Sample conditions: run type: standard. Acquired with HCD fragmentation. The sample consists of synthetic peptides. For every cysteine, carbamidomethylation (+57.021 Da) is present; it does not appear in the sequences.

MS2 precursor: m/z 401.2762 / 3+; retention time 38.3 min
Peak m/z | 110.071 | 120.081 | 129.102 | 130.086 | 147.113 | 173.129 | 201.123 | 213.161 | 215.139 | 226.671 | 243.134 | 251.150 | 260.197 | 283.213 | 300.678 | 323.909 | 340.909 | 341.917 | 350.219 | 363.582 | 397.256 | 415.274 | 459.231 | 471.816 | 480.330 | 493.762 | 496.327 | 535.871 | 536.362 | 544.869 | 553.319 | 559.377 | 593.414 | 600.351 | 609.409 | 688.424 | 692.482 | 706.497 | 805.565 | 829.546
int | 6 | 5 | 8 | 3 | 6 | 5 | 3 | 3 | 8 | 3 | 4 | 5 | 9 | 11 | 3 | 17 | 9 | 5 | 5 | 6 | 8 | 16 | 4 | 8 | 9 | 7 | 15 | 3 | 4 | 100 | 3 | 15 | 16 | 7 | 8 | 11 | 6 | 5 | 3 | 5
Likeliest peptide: LPRILIVHLK
Estimated confidence: 99%
PTMs: none
Elemental formula: C58H104N16O11
Mass error: -0.2 ppm
Measured neutral mass: 1200.807 Da
Residues the ladder does not order: P2-I4
Peak labels: 147.113 -> y1, 260.197 -> y2, 397.256 -> y3, 496.327 -> y4, 609.409 -> y5, 544.869 -> y9^2+, 363.582 -> y9^3+, 480.330 -> b4, 593.414 -> b5, 706.497 -> b6, 805.565 -> b7, 471.816 -> b8^2+, 129.102 -> y1-H2O, 130.086 -> y1-NH3, 350.219 -> b3-NH3, 213.161 -> int. IV, 251.150 -> int. HL, 692.482 -> int. PRILIV, 110.071 -> imm. H